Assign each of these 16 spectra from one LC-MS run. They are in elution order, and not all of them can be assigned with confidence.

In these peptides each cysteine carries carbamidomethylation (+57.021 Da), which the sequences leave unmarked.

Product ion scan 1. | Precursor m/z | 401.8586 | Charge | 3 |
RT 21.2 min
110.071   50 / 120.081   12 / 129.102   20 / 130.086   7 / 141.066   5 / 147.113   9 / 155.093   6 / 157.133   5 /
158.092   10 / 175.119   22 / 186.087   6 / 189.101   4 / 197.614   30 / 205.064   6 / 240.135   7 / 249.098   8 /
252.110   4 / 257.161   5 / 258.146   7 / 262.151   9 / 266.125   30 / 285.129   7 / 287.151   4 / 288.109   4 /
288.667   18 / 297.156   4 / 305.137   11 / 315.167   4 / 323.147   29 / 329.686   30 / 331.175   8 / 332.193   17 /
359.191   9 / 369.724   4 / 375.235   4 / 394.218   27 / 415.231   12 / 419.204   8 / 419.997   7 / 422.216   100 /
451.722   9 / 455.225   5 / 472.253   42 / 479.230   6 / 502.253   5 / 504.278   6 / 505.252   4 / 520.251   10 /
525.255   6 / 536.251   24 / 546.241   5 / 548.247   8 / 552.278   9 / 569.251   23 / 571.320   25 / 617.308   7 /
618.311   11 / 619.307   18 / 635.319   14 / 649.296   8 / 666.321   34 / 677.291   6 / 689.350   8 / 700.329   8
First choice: M[+15.9949]TRPDNEPAR at M+1
Certainty: outside chance
Precursor neutral mass: 1202.554 Da (M+1 peak)
Fragment annotation:
y(1) 175.119
y(4) 472.253
b(4) 502.253
y(1)-NH3 158.092
y(4)-NH3 455.225

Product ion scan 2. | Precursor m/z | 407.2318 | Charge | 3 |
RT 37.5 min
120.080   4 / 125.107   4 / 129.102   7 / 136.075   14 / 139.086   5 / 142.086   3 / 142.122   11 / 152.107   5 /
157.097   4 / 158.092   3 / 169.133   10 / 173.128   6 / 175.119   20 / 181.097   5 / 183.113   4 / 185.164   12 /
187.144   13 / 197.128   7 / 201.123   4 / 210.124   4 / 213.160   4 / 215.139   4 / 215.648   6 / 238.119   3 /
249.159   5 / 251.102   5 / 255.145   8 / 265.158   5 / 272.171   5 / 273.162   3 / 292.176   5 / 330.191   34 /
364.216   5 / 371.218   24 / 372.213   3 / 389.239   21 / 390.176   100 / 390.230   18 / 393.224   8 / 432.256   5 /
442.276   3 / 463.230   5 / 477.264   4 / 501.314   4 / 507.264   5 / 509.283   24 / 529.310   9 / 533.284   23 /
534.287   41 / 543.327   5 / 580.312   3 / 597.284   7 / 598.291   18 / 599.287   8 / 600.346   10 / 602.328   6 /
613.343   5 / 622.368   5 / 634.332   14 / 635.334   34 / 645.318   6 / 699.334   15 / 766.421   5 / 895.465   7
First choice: KPVEGSLGT[-18.0106]PPR
Certainty: outside chance
Precursor neutral mass: 1218.674 Da
Fragment annotation:
y(1) 175.119
y(2) 272.171
y(5) 509.283
y(5)(2+) 255.145
y(6) 622.368
y(8) 766.421
y(9) 895.465
y(1)-NH3 158.092
b(6)-H2O 580.312

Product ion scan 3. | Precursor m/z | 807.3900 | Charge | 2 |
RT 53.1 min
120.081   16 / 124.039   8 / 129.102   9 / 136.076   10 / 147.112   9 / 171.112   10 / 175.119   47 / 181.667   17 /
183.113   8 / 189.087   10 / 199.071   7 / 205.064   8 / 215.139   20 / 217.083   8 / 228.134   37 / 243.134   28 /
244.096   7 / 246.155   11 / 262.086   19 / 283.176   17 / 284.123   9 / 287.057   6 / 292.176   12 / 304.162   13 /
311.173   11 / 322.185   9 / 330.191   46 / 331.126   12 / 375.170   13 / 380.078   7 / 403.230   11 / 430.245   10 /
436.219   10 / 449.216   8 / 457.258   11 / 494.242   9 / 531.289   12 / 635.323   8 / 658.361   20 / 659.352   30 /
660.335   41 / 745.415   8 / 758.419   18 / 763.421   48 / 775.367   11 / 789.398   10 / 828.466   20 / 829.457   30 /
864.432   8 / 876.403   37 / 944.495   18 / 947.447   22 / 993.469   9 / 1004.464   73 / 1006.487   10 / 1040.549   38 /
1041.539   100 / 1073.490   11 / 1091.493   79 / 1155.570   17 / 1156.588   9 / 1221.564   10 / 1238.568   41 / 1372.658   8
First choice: IESENPDAVAN[+0.9840]VQAR
Certainty: favoured
Alternatives: IESENPDAVANVQ[+0.9840]AR - outside chance
The peaks do not settle the modification site.
Taxon: Mycobacterium tuberculosis | Precursor neutral mass: 1612.765 Da
Fragment annotation (best match):
y(1) 175.119
y(2) 246.155
y(6) 659.352
y(7) 758.419
y(8) 829.457
y(9) 944.495
y(10) 1041.539
y(11) 1155.570
b(2) 243.134
a(2) 215.139
SEN internal 331.126

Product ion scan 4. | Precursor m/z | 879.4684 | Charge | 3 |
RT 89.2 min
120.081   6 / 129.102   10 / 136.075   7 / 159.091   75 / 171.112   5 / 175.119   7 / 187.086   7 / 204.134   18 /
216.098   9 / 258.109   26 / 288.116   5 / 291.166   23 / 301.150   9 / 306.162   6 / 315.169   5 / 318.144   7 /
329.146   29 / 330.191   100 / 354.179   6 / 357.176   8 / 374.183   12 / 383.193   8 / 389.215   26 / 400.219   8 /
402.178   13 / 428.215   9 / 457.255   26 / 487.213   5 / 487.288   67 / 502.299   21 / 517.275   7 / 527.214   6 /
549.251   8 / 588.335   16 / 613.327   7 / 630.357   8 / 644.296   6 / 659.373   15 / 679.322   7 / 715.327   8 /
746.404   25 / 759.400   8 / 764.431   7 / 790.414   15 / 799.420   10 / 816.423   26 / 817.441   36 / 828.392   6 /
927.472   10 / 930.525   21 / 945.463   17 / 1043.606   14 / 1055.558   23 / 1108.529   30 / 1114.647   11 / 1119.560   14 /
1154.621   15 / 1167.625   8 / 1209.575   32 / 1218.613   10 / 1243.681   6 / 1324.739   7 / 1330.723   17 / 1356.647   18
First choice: no peptide assigned
Precursor neutral mass: 2635.383 Da

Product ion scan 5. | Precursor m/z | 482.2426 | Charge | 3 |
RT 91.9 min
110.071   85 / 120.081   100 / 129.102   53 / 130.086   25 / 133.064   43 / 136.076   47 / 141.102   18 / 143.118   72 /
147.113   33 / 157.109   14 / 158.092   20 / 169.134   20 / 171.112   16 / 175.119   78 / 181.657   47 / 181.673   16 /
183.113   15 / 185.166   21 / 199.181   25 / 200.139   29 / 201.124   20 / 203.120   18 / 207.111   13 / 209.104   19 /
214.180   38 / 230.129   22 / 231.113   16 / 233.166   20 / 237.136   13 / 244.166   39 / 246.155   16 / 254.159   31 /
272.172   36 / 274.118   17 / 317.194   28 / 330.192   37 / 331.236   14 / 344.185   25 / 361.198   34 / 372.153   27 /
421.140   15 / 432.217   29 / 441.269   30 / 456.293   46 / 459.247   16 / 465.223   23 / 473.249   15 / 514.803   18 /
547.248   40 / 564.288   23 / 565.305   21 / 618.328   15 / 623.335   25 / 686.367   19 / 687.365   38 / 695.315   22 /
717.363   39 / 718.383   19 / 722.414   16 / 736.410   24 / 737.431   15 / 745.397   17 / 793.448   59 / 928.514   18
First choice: NAADIIEGLDDAAR at M+1
Certainty: probable
Taxon: Mycobacterium tuberculosis | Precursor neutral mass: 1443.706 Da (M+1 peak)
Fragment annotation:
y(1) 175.119
y(2) 246.155
y(3) 317.194
y(4) 432.217
y(5) 547.248
y(7) 717.363
b(4) 372.153
y(1)-H2O 157.109
a(2) 158.092

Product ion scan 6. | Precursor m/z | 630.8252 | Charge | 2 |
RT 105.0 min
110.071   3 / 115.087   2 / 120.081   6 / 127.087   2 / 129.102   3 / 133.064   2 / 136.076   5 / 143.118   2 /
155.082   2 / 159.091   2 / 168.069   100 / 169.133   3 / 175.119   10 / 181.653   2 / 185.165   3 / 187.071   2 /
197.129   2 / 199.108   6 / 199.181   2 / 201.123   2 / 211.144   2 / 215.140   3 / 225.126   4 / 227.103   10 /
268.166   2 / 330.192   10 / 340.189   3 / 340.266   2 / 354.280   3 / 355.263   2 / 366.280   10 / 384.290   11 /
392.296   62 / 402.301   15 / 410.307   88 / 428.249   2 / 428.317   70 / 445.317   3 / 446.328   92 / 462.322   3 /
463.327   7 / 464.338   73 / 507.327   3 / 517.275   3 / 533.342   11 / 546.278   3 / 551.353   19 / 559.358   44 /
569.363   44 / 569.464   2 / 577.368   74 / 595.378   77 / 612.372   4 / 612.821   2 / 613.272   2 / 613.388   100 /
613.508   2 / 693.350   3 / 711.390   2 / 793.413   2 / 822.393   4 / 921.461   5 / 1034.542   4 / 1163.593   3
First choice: PEIVEFWQGR
Certainty: favoured
Precursor neutral mass: 1259.636 Da
Fragment annotation:
y(1) 175.119
y(4) 546.278
y(5) 693.350
y(6) 822.393
y(7) 921.461
y(8) 1034.542
y(9) 1163.593
b(2) 227.103
b(3) 340.189
a(2) 199.108
Imm-F 120.081
Imm-W 159.091

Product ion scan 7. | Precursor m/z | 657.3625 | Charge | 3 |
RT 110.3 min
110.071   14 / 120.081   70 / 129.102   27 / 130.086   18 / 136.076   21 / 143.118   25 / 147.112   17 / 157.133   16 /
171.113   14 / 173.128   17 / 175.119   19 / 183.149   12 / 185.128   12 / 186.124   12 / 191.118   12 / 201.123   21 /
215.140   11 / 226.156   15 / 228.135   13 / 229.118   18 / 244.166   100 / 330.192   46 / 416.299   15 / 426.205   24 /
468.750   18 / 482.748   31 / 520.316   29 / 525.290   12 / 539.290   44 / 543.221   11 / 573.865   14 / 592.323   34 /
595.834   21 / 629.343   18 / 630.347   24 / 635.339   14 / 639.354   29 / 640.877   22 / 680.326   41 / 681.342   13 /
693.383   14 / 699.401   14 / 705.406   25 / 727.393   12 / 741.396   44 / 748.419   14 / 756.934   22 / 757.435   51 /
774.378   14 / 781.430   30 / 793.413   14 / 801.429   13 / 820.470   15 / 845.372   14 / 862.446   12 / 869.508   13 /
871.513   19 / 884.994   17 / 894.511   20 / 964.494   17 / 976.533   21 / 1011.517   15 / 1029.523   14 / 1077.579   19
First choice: HIAAGTEISLDLLDPIYK at M+1
Certainty: probable
Taxon: Mycobacterium tuberculosis | Precursor neutral mass: 1969.066 Da (M+1 peak)
Fragment annotation:
y(1) 147.112
y(4) 520.316
y(5) 635.339
y(6) 748.419
y(8) 976.533
b(7) 680.326
b(8) 793.413
y(1)-H2O 129.102
y(1)-NH3 130.086
b(9)-H2O 862.446
Imm-H 110.071
Imm-Y 136.076

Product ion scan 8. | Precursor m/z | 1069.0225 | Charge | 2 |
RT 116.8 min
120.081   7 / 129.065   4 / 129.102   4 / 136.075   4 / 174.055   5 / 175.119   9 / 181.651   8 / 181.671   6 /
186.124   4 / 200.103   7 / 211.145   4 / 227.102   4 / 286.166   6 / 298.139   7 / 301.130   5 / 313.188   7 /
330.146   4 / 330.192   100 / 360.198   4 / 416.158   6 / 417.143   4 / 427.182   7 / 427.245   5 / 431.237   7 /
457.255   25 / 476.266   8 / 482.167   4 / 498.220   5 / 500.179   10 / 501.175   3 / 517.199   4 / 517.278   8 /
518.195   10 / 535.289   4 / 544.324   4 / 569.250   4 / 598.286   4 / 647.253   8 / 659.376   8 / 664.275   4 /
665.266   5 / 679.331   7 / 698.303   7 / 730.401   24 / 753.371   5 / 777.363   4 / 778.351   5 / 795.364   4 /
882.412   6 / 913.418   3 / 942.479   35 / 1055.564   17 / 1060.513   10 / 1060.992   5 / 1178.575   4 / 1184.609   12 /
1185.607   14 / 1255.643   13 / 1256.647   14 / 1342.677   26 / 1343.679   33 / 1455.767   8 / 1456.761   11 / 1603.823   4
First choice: QW[+3.9949]DTFLSAELPDWLAANR
Certainty: probable
Taxon: Mycobacterium tuberculosis | Precursor neutral mass: 2136.030 Da
Fragment annotation:
y(1) 175.119
y(3) 360.198
y(4) 431.237
y(5) 544.324
y(6) 730.401
y(8) 942.479
y(9) 1055.564
y(10) 1184.609
y(11) 1255.643
y(12) 1342.677
y(13) 1455.767
b(6) 795.364
b(7) 882.412
b(2)-H2O 301.130
b(3)-H2O 416.158
b(3)-NH3 417.143
b(4)-H2O 517.199
b(4)-NH3 518.195
b(5)-H2O 664.275
b(5)-NH3 665.266
b(6)-H2O 777.363
b(6)-NH3 778.351
precursor-NH3(2+) 1060.513
Imm-F 120.081
y(10) iso1 1185.607
y(11) iso1 1256.647
y(12) iso1 1343.679
y(13) iso1 1456.761

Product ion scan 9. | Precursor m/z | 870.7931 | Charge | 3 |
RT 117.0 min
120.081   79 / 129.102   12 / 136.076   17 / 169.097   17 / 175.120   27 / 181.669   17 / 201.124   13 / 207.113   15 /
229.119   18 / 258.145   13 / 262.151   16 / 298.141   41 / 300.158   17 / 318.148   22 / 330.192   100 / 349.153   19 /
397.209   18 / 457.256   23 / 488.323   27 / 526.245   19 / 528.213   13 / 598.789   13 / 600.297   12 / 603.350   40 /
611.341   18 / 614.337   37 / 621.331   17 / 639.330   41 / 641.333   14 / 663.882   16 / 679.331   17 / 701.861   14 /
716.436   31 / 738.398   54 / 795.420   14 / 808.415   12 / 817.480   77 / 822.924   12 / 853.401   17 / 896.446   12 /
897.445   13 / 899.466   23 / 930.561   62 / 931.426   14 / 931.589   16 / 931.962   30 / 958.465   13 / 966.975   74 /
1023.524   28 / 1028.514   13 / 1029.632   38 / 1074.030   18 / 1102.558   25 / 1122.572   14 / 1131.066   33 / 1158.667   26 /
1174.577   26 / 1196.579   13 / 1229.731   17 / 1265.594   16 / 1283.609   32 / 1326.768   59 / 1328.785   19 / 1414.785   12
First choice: HSVAMLVGTGNESPAEVLTLDILSR at M+1
Certainty: secure
Taxon: Mycobacterium tuberculosis | Precursor neutral mass: 2609.357 Da (M+1 peak)
Fragment annotation:
y(1) 175.120
y(2) 262.151
y(4) 488.323
y(5) 603.350
y(6) 716.436
y(7) 817.480
y(8) 930.561
y(9) 1029.632
y(10) 1158.667
y(12) 1326.768
y(12)(2+) 663.882
b(5) 526.245
b(6) 639.330
b(7) 738.398
b(8) 795.420
b(12) 1196.579
b(12)(2+) 598.789
b(13) 1283.609
y(17)-NH3(2+) 899.466
b(13)-H2O 1265.594
PA internal 169.097
LS internal 201.124
EV internal 229.119
SVA internal 258.145
PAE internal 298.141
AEV internal 300.158
PAEV internal 397.209
PAEVLT internal 611.341

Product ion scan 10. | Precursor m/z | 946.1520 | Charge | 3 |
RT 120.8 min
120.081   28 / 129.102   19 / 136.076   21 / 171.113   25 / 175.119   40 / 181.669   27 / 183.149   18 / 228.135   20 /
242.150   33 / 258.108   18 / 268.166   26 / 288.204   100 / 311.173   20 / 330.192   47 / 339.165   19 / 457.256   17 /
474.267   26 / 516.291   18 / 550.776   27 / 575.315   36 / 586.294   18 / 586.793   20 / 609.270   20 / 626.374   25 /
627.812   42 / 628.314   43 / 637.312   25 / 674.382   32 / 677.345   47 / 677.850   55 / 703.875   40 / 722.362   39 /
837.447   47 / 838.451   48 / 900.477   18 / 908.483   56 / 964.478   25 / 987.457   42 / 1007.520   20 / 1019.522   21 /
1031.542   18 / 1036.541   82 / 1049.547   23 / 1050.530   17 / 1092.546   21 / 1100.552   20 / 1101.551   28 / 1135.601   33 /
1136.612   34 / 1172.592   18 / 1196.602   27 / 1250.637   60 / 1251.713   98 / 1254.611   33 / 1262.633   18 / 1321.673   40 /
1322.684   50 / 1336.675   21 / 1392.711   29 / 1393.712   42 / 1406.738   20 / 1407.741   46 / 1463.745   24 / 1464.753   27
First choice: VAVCGGAGDSLLATVAAADVQAYVTADLR at M+2
Certainty: secure
Taxon: Mycobacterium tuberculosis | Precursor neutral mass: 2835.434 Da (M+2 peak)
Fragment annotation:
y(1) 175.119
y(2) 288.204
y(4) 474.267
y(5) 575.315
y(6) 674.382
y(7) 837.447
y(8) 908.483
y(9) 1036.541
y(10) 1135.601
y(11) 1250.637
y(12) 1321.673
y(13) 1392.711
y(14) 1463.745
b(2) 171.113
b(11) 987.457
y(9)-NH3 1019.522
b(14)-H2O 1254.611
VAA internal 242.150
AAD internal 258.108
Imm-Y 136.076
y(7) iso1 838.451
y(10) iso1 1136.612
y(12) iso1 1322.684
y(13) iso1 1393.712
y(14) iso1 1464.753

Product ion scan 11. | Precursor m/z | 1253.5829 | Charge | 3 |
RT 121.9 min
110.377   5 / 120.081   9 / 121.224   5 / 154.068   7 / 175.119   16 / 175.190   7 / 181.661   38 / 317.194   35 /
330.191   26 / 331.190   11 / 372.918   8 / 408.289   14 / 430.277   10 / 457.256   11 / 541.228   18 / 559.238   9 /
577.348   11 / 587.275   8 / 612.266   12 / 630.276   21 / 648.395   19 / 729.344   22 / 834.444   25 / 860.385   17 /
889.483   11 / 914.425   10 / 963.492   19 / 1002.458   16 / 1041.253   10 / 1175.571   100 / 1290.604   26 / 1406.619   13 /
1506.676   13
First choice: AATEDAAVMAAVFAENGAIDVFSTDDPDEGEAFIAAR at M+1
Certainty: probable
Alternatives: AATEDAAVMAAVFAEN[+0.9840]GAIDVFSTDDPDEGEAFIAAR - outside chance
The extra dalton could be deamidation or an isotope peak.
Taxon: Mycobacterium tuberculosis | Precursor neutral mass: 3757.727 Da (M+1 peak)
Fragment annotation (best match):
y(1) 175.119
y(3) 317.194
y(4) 430.277
y(5) 577.348
y(8) 834.444
y(9) 963.492
y(11) 1175.571
y(12) 1290.604
y(14) 1506.676
b(6) 559.238
b(7) 630.276
b(8) 729.344
b(9) 860.385
b(11) 1002.458
b(6)-H2O 541.228
b(7)-H2O 612.266
Imm-F 120.081

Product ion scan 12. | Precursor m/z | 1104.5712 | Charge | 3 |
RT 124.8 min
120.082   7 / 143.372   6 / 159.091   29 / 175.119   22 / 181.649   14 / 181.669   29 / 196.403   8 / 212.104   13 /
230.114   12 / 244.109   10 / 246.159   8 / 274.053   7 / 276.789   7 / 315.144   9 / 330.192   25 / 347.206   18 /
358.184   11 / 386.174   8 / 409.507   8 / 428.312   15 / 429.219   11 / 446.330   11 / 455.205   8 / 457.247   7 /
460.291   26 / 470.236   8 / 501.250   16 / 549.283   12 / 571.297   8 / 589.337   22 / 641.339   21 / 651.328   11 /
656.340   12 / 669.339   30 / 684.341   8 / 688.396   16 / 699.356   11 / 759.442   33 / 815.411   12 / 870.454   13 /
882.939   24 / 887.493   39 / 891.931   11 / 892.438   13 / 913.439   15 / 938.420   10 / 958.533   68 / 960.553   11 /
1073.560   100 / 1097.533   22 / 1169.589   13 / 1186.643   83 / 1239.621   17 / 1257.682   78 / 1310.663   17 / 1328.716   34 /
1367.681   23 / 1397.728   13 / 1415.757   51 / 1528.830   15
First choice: LMAGAGPAPM[+15.9949]LAAAAGWQTLSAALDAQAVELTAR at M+1
Certainty: secure
Taxon: Mycobacterium tuberculosis | Precursor neutral mass: 3310.692 Da (M+1 peak)
Fragment annotation:
y(1) 175.119
y(2) 246.159
y(3) 347.206
y(4) 460.291
y(5) 589.337
y(6) 688.396
y(7) 759.442
y(8) 887.493
y(9) 958.533
y(10) 1073.560
y(11) 1186.643
y(12) 1257.682
y(13) 1328.716
y(14) 1415.757
y(15) 1528.830
b(6) 501.250
b(8) 669.339
b(10) 913.439
b(12) 1097.533
b(14) 1239.621
b(15) 1310.663
b(16) 1367.681
y(13)-NH3(2+) 656.340
y(14)-H2O 1397.728
b(8)-H2O 651.328
QT-H2O internal 212.104
QT internal 230.114
GW internal 244.109
WQ internal 315.144
APM[+15.9949]L internal 429.219
Imm-W 159.091

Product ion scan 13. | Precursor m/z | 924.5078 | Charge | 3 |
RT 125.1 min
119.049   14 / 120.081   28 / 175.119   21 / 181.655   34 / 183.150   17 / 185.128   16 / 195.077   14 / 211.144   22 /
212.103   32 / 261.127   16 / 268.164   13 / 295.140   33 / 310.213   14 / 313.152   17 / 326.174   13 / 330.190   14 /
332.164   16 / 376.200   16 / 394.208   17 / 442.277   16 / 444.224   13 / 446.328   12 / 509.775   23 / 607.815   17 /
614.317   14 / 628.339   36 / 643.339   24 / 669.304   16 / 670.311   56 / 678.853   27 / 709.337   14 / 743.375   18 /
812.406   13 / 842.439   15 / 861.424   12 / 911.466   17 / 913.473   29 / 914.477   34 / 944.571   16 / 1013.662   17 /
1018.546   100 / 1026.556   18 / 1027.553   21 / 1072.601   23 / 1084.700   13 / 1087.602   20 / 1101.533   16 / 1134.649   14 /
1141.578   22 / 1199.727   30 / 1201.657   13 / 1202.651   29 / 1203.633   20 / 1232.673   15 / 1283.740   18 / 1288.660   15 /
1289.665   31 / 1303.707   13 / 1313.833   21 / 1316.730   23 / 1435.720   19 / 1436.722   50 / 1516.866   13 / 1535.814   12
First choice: LPFGQGPDVWLAALATLPLVHQPGDR at M+3
Certainty: probable
Taxon: Mycobacterium tuberculosis | Precursor neutral mass: 2770.502 Da (M+3 peak)
Fragment annotation:
y(1) 175.119
y(4) 444.224
y(6) 709.337
y(9) 1018.546
y(9)(2+) 509.775
y(11) 1232.673
y(12) 1303.707
b(2) 211.144
b(8) 812.406
b(9) 911.466
y(19)-H2O(2+) 1027.553
b(23)-H2O(2+) 1202.651
a(2) 183.150
PLV internal 310.213
Imm-F 120.081

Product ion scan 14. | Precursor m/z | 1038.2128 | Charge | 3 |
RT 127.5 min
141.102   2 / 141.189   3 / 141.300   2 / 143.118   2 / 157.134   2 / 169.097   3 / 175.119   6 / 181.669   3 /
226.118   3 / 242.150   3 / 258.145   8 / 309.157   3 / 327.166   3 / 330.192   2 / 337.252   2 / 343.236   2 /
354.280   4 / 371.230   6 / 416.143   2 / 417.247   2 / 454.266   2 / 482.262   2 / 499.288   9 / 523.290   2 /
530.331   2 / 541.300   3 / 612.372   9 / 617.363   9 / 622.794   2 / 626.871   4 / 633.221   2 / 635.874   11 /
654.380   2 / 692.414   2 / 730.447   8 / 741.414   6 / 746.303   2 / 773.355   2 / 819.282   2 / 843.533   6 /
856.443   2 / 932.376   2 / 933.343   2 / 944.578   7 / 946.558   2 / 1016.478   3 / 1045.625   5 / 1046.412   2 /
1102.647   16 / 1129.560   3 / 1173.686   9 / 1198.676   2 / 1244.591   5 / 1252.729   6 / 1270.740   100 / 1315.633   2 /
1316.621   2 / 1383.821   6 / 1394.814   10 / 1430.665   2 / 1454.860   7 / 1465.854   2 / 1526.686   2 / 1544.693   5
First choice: SGLLQIEDCLDADGGIALPAGTTLISLIER at M+1
Certainty: secure
Taxon: Mycobacterium tuberculosis | Precursor neutral mass: 3111.617 Da (M+1 peak)
Fragment annotation:
y(1) 175.119
y(3) 417.247
y(4) 530.331
y(5) 617.363
y(6) 730.447
y(7) 843.533
y(8) 944.578
y(9) 1045.625
y(10) 1102.647
y(11) 1173.686
y(12) 1270.740
y(12)(2+) 635.874
y(13) 1383.821
y(13)(2+) 692.414
y(14) 1454.860
b(3) 258.145
b(4) 371.230
b(5) 499.288
b(6) 612.372
b(7) 741.414
b(8) 856.443
b(9) 1016.478
b(10) 1129.560
b(11) 1244.591
b(12) 1315.633
b(15) 1544.693
y(12)-H2O 1252.729
y(12)-H2O(2+) 626.871
b(5)-NH3 482.262
b(15)-H2O 1526.686
a(4) 343.236
PA-CO internal 141.102
PA internal 169.097
PAG internal 226.118
LQ internal 242.150
PAGT internal 327.166
PAGTTL internal 541.300

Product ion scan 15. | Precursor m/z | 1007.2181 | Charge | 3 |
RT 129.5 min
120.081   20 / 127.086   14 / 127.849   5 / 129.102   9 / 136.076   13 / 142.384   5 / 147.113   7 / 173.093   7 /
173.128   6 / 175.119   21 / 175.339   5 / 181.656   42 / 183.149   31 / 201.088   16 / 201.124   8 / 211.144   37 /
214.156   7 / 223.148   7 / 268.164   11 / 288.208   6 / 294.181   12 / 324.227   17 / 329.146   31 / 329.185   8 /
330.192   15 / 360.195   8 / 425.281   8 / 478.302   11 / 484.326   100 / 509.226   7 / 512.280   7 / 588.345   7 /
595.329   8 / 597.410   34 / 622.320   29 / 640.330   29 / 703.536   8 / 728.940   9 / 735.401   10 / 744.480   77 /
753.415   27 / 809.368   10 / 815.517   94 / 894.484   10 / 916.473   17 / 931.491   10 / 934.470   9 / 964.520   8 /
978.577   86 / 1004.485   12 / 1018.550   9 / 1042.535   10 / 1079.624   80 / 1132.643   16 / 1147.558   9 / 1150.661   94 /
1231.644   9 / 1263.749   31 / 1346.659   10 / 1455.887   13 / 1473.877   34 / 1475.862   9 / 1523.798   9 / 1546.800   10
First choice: AEQPTIIYTLTDEAPLLATYAFLPIVR
Certainty: secure
Taxon: Mycobacterium tuberculosis | Precursor neutral mass: 3018.632 Da | Termini: one end was not made by the enzyme
Fragment annotation:
y(1) 175.119
y(4) 484.326
y(5) 597.410
y(6) 744.480
y(7) 815.517
y(8) 978.577
y(9) 1079.624
y(10) 1150.661
y(11) 1263.749
y(13) 1473.877
b(2) 201.088
b(3) 329.146
b(6) 640.330
b(7) 753.415
b(8) 916.473
b(11) 1231.644
y(10)-H2O 1132.643
y(13)-H2O 1455.887
y(13)-NH3(2+) 728.940
b(6)-H2O 622.320
b(7)-H2O 735.401
a(2) 173.093
PL-CO internal 183.149
PL internal 211.144
PLL internal 324.227
Imm-F 120.081
Imm-Y 136.076

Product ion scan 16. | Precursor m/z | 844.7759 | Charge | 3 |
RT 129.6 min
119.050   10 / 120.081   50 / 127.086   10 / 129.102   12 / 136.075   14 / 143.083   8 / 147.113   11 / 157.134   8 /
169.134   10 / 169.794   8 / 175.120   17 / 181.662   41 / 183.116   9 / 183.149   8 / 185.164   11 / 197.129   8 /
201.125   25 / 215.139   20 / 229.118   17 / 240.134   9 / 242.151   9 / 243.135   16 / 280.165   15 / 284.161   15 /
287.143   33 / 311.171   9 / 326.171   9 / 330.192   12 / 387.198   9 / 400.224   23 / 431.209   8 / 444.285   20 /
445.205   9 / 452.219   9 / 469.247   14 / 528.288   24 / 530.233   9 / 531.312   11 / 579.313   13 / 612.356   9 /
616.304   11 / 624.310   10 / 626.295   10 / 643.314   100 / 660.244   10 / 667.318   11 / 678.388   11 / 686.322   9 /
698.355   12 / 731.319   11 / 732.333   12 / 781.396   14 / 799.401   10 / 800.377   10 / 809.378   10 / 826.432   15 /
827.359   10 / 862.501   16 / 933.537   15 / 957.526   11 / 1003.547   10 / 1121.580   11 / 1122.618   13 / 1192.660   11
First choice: GNDYDLSSLFLLASTAALFSPSIK at M+2
Certainty: probable
Taxon: Mycobacterium tuberculosis | Precursor neutral mass: 2531.306 Da (M+2 peak)
Fragment annotation:
y(1) 147.113
y(4) 444.285
y(5) 531.312
y(6) 678.388
y(8) 862.501
y(9) 933.537
y(12) 1192.660
y(21)(2+) 1122.618
y(1)-H2O 129.102
Imm-F 120.081
Imm-Y 136.075

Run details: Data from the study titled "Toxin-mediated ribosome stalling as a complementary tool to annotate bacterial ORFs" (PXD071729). The sample was sourced from Mycobacterium tuberculosis H37Rv. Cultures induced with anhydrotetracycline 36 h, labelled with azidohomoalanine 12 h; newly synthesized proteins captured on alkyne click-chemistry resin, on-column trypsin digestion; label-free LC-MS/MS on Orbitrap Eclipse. enzyme=trypsin. Acquired on Orbitrap Eclipse.